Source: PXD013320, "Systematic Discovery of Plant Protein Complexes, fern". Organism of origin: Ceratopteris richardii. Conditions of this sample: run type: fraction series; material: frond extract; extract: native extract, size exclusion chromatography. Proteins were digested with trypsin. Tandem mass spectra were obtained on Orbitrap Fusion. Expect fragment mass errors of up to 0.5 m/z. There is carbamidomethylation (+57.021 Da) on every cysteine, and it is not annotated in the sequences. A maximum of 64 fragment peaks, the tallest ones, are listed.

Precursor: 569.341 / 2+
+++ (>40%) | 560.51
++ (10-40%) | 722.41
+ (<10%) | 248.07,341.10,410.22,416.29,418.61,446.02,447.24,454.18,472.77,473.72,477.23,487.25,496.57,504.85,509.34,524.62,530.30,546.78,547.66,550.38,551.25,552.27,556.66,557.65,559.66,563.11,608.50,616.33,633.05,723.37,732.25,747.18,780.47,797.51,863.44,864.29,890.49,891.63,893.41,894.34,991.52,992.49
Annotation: 416.29 [y_4], 797.51 [y_8], 509.34 [b_5], 608.50 [b_6], 722.41 [b_7], 890.49 [b_9], 991.52 [b_10], 447.24 [y_9-18(2+) or y_9-17(2+)], 560.51 [p-18(2+)], 723.37 [b_7 M+1], 891.63 [b_9 M+1], 992.49 [b_10 M+1]
Interpretation: RAIPAVNPATK - very high, 99%
PTMs: none; Molecular formula: C50H88N16O14; Monoisotopic mass: 1136.6666 Da; Matched intensity: 71%; Bond coverage: 6 of 10; From protein: PPIase cyclophilin-type domain-containing protein (KP509_25G015100, A0A8T2RQX2); Observed mass: 1136.667 Da; Residues the ladder does not order: R1-I3, P4-A5, P8-A9